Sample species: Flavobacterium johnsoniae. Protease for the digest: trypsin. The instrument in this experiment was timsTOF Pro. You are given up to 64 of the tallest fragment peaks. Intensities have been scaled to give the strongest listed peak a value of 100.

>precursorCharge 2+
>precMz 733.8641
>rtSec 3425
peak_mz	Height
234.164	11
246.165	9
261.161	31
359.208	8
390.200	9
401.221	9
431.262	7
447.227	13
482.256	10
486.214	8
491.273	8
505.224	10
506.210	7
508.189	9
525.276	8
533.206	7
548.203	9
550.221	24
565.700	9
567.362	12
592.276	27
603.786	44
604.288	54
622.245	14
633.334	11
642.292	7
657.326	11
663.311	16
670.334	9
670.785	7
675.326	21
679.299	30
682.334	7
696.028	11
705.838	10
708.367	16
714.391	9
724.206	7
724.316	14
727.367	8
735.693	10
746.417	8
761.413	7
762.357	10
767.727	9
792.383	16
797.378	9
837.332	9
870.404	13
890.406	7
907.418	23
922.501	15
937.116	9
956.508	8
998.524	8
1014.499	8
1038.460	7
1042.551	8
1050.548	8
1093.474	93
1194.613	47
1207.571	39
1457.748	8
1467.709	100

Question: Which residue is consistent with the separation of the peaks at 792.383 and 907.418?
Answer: The step is 115.035; aspartate (D) has residue mass 115.027 and matches it.

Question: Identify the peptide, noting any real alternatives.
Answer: LFIGEDLSSDNTR
Posterior probability: 99%

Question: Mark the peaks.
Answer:
1093.474  y10
604.288  y11²⁺+i
603.786  y11²⁺
261.161  b2
679.299  y6
592.276  y5
907.418  y8
675.326  b6
792.383  y7
447.227  internal FIGE
657.326  b6-H2O
431.262  b4

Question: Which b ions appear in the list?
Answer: b2, b4 and b6.

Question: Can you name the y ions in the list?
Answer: y5, y6, y7, y8, y10 and y11.

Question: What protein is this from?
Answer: Candidate beta-D-/alpha-L glycosyltransferase Glycosyltransferase family 2 (Fjoh_0318, A5FN69), residues 40 to 52.